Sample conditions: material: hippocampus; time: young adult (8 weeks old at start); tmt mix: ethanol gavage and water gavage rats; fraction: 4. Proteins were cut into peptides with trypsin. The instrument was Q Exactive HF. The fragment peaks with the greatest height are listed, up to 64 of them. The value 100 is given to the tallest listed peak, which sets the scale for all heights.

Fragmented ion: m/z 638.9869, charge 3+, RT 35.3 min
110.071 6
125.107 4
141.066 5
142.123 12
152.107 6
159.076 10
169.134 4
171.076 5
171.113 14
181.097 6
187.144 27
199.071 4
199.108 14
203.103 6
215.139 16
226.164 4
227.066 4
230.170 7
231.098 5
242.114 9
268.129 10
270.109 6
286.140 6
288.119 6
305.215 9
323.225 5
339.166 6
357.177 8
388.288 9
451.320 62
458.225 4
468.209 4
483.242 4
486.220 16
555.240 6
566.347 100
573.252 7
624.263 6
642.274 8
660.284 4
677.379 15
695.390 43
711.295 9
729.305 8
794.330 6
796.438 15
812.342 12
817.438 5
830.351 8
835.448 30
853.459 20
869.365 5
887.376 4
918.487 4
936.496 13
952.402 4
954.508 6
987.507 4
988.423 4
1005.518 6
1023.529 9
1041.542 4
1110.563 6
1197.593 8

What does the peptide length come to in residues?
It has 16 residues.

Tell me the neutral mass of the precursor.
Neutral mass = 3 × (m/z − 1.00728) = 1913.939 Da.

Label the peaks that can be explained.
- y2, 566.347
- y1, 451.320
- y3, 695.390
- y5-H2O, 835.448
- a2, 187.144
- y5, 853.459
- internal-PTSAE, 486.220
- b2, 215.139
- y3-H2O, 677.379
- y4, 796.438
- internal-TP-CO, 171.113
- internal-TP, 199.108
- y6-H2O, 936.496
- internal-SA, 159.076
- internal-PTS-H2O, 268.129
- cleaved tag, 305.215
- y7-H2O, 1023.529
- y9-H2O, 1197.593
- internal-PTSA, 357.177
- internal-PTSAES, 573.252
- internal-SAE-H2O, 270.109
- y6, 954.508
- internal-PTS, 286.140
- internal-TE-CO, 203.103
- internal-TP-H2O, 181.097
- internal-SAE, 288.119
- y8-H2O, 1110.563
- internal-TE, 231.098
- internal-SA-H2O, 141.066
- y1^2+, 226.164
- y7, 1041.542

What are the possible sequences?
LTPTSAESSSTGTEDK(+304.21) (firm, 99%)

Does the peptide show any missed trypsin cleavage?
None.

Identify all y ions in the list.
y1, y2, y3, y4, y5, y6 and y7.

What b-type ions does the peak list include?
b2.